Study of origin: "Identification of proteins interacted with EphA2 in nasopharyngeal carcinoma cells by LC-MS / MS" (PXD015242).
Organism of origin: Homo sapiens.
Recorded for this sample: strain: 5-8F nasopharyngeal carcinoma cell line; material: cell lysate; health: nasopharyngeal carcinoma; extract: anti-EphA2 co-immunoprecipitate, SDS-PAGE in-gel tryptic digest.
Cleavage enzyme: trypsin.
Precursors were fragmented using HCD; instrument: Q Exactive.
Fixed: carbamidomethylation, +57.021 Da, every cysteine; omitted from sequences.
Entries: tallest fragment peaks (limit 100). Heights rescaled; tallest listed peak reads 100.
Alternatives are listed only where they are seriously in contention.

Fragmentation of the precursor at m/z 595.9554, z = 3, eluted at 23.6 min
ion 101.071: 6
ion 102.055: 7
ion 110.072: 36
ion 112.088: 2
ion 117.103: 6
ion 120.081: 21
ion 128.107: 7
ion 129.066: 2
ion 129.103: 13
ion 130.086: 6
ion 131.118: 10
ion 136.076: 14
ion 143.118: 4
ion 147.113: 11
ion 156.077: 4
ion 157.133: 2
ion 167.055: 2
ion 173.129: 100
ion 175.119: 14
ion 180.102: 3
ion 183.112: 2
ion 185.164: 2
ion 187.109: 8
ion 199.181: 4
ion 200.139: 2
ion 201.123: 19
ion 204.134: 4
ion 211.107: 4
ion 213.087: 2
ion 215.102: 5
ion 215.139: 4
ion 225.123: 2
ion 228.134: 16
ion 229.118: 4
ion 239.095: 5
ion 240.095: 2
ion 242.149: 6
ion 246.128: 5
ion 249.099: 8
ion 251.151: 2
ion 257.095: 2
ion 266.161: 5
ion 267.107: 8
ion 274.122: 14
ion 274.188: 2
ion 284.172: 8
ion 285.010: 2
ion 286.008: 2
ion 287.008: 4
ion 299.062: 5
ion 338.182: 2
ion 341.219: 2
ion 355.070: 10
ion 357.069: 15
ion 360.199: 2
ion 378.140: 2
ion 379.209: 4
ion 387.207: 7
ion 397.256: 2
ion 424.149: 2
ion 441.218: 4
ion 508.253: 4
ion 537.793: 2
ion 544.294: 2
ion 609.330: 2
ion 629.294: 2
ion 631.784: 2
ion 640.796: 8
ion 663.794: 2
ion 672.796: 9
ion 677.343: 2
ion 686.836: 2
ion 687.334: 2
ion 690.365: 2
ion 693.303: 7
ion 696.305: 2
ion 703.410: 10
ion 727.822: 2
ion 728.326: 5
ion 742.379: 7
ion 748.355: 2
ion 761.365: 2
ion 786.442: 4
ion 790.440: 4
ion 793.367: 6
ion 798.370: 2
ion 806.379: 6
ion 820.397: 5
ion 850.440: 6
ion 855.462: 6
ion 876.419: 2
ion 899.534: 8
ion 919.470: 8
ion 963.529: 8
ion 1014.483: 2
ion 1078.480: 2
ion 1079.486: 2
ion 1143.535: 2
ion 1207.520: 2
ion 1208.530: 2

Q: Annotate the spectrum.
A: 101.071 imm. Q; 102.055 imm. E; 110.072 imm. H; 120.081 imm. F; 129.103 y1-H2O; 130.086 y1-NH3; 147.113 y1; 173.129 a2; 183.112 b2-H2O; 201.123 b2; 266.161 y2-H2O; 284.172 y2; 379.209 int IQH; 397.256 y3; 508.253 int IQHE; 544.294 y4; 640.796 y10-CH4SO(2+); 663.794 y10-H2O(2+); 672.796 y10(2+); 690.365 b6-H2O; 727.822 y11-H2O(2+); 761.365 y12-CH4SO(2+); 793.367 y12(2+); 820.397 y6; 1014.483 y8-CH4SO; 1078.480 y8; 1079.486 y8 M+1; 1143.535 y9-CH4SO; 1207.520 y9; 1208.530 y9 M+1

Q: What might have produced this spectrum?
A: {"SIIQHEEEFEM(ox)LHK": "99%"}

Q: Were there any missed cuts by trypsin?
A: No missed cleavages.

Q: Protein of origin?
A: Chromodomain-helicase-DNA-binding protein 2 (CHD2, O14647), residues 1221 to 1234.

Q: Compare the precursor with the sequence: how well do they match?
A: Computed m/z 595.9541, giving +2.3 ppm error.

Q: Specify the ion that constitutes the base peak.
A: The peak at m/z 173.129 is assigned to a2, which represents the first 2 residues (SI), charge 1+, minus CO.